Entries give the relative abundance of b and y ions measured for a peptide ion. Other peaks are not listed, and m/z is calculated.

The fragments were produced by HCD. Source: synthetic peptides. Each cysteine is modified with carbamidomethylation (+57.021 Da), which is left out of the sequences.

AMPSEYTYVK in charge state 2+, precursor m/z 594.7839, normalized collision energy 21
	986.483: 23 <y8>
	889.430: 2 <y7>
	802.398: 1 <y6>
	673.356: 1 <y5>
	559.265: 2 <y9++>
	493.745: 100 <y8++>
	409.245: 1 <y3>
	203.085: 7 <b2>
	147.113: 1 <y1>

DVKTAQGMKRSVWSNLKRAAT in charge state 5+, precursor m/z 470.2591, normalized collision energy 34
	1046.574: 4 <y9>
	916.999: 4 <y16++>
	860.495: 17 <y8>
	852.970: 20 <y15++>
	773.463: 12 <y7>
	758.939: 7 <y13++>
	669.030: 64 <y18+++>
	659.420: 17 <y6>
	651.353: 5 <b12++>
	635.348: 56 <y17+++>
	616.841: 9 <y11++>
	611.669: 29 <y16+++>
	573.325: 5 <y10++>
	568.982: 100 <y15+++>
	558.303: 7 <b10++>
	549.975: 12 <y14+++>
	546.336: 59 <y5>
	523.791: 20 <y9++>
	515.282: 23 <b5>
	506.295: 23 <y13+++>
	444.245: 28 <b4>
	430.751: 16 <y8++>
	418.241: 31 <y4>
	387.235: 9 <y7++>
	343.198: 7 <b3>
	330.214: 14 <y6++>
	322.174: 3 <b6++>
	273.672: 5 <y5++>
	258.145: 3 <b5++>
	215.103: 18 <b2>
	120.066: 69 <y1>

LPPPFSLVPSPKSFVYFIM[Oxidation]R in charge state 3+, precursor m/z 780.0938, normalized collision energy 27
	1487.771: 9 <y12>
	1078.539: 6 <y8>
	1064.569: 100 <y18++>
	1016.042: 18 <y17++>
	967.516: 4 <y16++>
	844.439: 4 <y6>
	745.370: 10 <y5>
	744.389: 8 <y12++>
	652.347: 4 <y10++>
	308.197: 3 <b3>
	211.144: 31 <b2>
	175.119: 2 <y1>

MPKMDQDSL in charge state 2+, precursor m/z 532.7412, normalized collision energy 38
	933.435: 38 <y8>
	846.348: 22 <b7>
	836.382: 16 <y7>
	731.321: 13 <b6>
	708.287: 4 <y6>
	603.263: 24 <b5>
	488.236: 22 <b4>
	462.219: 3 <y4>
	423.678: 4 <b7++>
	357.195: 55 <b3>
	334.161: 3 <y3>
	302.135: 2 <b5++>
	229.101: 13 <b2>
	219.134: 75 <y2>
	132.102: 100 <y1>

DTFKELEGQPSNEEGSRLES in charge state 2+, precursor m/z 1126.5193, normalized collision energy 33
	1631.751: 2 <y15>
	1518.667: 7 <y14>
	1389.624: 30 <y13>
	1332.603: 4 <y12>
	1204.544: 100 <y11>
	1107.491: 7 <y10>
	1073.998: 6 <b19++>
	1069.006: 5 <y19++>
	1048.495: 13 <b9>
	1020.459: 5 <y9>
	1018.482: 4 <y18++>
	1009.477: 2 <b18++>
	952.935: 2 <b17++>
	944.948: 11 <y17++>
	920.436: 3 <b8>
	906.416: 8 <y8>
	863.415: 13 <b7>
	816.379: 1 <y15++>
	777.374: 14 <y7>
	734.372: 22 <b6>
	648.331: 23 <y6>
	621.288: 43 <b5>
	591.310: 3 <y5>
	573.277: 1 <b10++>
	504.278: 3 <y4>
	492.245: 9 <b4>
	364.150: 5 <b3>
	217.082: 8 <b2>

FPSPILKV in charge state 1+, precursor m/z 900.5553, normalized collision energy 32
	783.476: 44 <b7>
	569.402: 91 <y5>
	542.297: 100 <b5>
	429.213: 38 <b4>
	359.265: 39 <y3>
	332.160: 40 <b3>
	246.181: 33 <y2>

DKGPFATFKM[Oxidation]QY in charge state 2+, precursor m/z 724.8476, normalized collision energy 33
	1205.566: 16 <y10>
	1148.544: 12 <y9>
	1139.555: 4 <b10>
	1051.492: 8 <y8>
	992.520: 22 <b9>
	904.423: 18 <y7>
	864.425: 16 <b8>
	833.386: 25 <y6>
	732.339: 20 <y5>
	717.357: 14 <b7>
	667.334: 12 <y11++>
	634.311: 17 <b11++>
	616.309: 28 <b6>
	603.287: 23 <y10++>
	585.270: 43 <y4>
	574.776: 10 <y9++>
	570.281: 9 <b10++>
	545.272: 16 <b5>
	457.175: 43 <y3>
	398.203: 3 <b4>
	310.140: 34 <y2>
	301.151: 57 <b3>
	244.129: 100 <b2>
	182.081: 31 <y1>